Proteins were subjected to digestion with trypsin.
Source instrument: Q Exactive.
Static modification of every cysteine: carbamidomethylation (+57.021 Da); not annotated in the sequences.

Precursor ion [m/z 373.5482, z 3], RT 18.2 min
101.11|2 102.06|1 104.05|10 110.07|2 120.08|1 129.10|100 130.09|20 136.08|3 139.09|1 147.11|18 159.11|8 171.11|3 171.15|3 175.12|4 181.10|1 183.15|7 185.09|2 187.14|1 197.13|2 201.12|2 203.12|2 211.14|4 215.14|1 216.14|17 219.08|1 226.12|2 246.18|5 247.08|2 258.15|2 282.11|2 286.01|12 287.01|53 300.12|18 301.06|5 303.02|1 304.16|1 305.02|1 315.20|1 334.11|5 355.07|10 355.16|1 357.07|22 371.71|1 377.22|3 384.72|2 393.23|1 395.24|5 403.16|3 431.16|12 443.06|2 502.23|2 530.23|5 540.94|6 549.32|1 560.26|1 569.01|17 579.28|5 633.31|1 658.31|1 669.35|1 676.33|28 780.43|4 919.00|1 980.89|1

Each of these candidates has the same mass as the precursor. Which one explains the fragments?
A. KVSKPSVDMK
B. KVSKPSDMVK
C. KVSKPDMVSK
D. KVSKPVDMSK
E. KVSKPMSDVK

Pick B, KVSKPSDMVK. Matched ions (b and y): 4 for A, 7 for B, 4 for C, 4 for D and 5 for E.

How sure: very strong, 99%
Assignments: 147.11 [y1], 246.18 [y2], 377.22 [y3], 579.28 [y5], 676.33 [y6], 315.20 [b3], 371.71 [b7++], 129.10 [y1-H2O], 130.09 [y1-NH3], 211.14 [b2-NH3], 101.11 [a1], 282.11 [internal PSD-H2O], 300.12 [internal PSD], 334.11 [internal SDM], 431.16 [internal PSDM], 530.23 [internal PSDMV], 104.05 [imm(M)]